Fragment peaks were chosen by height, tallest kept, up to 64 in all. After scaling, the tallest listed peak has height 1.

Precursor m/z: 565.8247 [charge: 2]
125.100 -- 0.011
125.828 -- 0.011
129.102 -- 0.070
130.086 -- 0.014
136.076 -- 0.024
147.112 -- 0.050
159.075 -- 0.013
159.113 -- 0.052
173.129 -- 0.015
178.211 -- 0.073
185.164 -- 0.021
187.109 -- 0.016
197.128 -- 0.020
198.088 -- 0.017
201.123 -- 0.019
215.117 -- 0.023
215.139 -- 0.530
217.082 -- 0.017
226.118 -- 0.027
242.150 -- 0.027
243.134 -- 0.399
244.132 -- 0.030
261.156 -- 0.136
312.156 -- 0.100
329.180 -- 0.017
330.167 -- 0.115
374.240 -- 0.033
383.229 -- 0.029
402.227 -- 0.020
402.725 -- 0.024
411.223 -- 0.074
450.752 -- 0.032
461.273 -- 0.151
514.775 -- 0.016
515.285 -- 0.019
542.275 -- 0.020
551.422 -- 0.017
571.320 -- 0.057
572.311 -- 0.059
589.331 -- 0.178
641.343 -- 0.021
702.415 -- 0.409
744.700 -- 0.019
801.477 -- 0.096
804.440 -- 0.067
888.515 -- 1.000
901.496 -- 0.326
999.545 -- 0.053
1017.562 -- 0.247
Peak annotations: 129.102 [y1-18] | 130.086 [y1-17] | 147.112 [y1] | 159.113 [SV-28 internal] | 173.129 [SL-28 internal] | 187.109 [SV internal] | 201.123 [SL internal] | 215.139 [a2] | 217.082 [ES internal] | 242.150 [IQ internal] | 243.134 [b2] | 244.132 [y2-17] | 261.156 [y2] | 312.156 [b3-18] | 329.180 [IQS internal] | 330.167 [b3] | 374.240 [y3] | 411.223 [b4-18] | 461.273 [y4] | 571.320 [y5-18] | 589.331 [y5] | 702.415 [y6] | 801.477 [y7] | 888.515 [y8] | 999.545 [y9-18] | 1017.562 [y9]
Rank 1: LESVIQSLNK (near certain, 99%)
Mods: none | Chemical formula: C49H87N13O17 | Calculated mass: 1129.6343 Da | Share of listed intensity explained: 81% | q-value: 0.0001 | From protein: Protein lava lamp-like (LOC113508037, A0A7E5X0V2) | Position in protein: 455-464 | Neutral mass: 1129.635 Da

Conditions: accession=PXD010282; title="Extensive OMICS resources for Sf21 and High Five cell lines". Species listed for the study: Spodoptera frugiperda and Trichoplusia ni. Experimental condition: strain: High Five; material: cells; extract: tryptic peptides, high pH reversed-phase prefractionated; method: MaxQuant Andromeda peak list, HCD FTMS. Protease for the digest: trypsin. Note that fragments of known charge are reported as if singly charged.